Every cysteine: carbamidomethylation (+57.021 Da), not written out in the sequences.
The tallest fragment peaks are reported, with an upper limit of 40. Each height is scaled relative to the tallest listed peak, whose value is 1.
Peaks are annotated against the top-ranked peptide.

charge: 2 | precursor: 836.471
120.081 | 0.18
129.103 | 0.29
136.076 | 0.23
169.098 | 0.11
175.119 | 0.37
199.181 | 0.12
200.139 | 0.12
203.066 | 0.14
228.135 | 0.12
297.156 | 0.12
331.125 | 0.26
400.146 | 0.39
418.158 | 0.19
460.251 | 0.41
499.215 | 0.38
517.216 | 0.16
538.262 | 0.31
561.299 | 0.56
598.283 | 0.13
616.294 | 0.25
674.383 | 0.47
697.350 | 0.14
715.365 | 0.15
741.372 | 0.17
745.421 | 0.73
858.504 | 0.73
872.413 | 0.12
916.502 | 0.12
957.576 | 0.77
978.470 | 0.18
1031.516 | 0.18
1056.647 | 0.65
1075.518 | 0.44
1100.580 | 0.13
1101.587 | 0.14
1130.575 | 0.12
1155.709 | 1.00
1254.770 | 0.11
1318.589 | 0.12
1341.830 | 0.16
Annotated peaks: 175.12 (y1 +R) | 460.25 (y4 +PTS) | 561.30 (y5 +T) | 674.38 (y6 +I) | 745.42 (y7 +A) | 858.50 (y8 +L) | 957.58 (y9 +V) | 1056.65 (y10 +V) | 1155.71 (y11 +V) | 1254.77 (y12 +V) | 203.07 (b2 +SD) | 331.13 (b3 +Q) | 418.16 (b4 +S) | 616.29 (b6 +VV) | 715.37 (b7 +V) | 400.15 (b4-H2O) | 499.22 (b5-H2O) | 598.28 (b6-H2O) | 697.35 (b7-H2O)
First choice: SDQSVVVVLAITPTSR (confidence 0.99)
Elemental formula: C72H126N20O25; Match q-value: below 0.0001; Organism: Myxococcus xanthus; Observed mass: 1670.927 Da; Residues whose order the peaks leave open: S1-D2, P13-S15

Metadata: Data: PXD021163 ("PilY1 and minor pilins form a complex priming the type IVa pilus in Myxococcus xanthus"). Species sampled: Myxococcus xanthus DK 1622. Conditions of this sample: strain: DK1622 derivative. Proteolytic enzyme: trypsin. Run on Q Exactive.